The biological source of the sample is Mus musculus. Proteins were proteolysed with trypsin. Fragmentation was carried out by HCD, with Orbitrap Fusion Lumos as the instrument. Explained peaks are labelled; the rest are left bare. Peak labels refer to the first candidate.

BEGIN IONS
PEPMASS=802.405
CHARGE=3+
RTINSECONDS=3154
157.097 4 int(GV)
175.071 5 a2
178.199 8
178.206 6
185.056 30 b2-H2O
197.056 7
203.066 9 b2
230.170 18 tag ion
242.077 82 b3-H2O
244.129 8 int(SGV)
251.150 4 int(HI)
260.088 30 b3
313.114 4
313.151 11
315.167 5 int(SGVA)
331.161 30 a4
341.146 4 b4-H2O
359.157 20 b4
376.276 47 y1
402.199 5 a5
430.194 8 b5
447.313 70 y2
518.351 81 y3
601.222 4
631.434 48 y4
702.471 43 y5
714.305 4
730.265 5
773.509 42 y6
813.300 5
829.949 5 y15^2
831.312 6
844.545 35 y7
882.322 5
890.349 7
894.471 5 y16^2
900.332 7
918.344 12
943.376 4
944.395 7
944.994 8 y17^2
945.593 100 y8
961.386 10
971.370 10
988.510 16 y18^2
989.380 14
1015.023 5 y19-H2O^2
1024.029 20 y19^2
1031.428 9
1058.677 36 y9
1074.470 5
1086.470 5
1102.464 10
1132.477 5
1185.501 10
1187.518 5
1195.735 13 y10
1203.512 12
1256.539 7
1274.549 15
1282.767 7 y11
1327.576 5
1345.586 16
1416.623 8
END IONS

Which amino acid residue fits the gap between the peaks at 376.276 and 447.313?
The gap equals 71.037 and corresponds to alanine (A), which has a residue mass of 71.037.

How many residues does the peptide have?
It contains 23 residues.

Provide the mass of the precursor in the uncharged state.
2404.193 Da, from (m/z − 1.00728) × 3.

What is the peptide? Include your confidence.
DSGVASTEDSSSSHITAAALAAK[+229.1629]
Chance of being right: 99%

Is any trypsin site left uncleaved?
Missed sites: 0.

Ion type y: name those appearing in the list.
y1, y2, y3, y4, y5, y6, y7, y8, y9, y10, y11, y15, y16, y17, y18 and y19.

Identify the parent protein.
Gephyrin (Gphn, Q8BUV3), residues 221 to 243.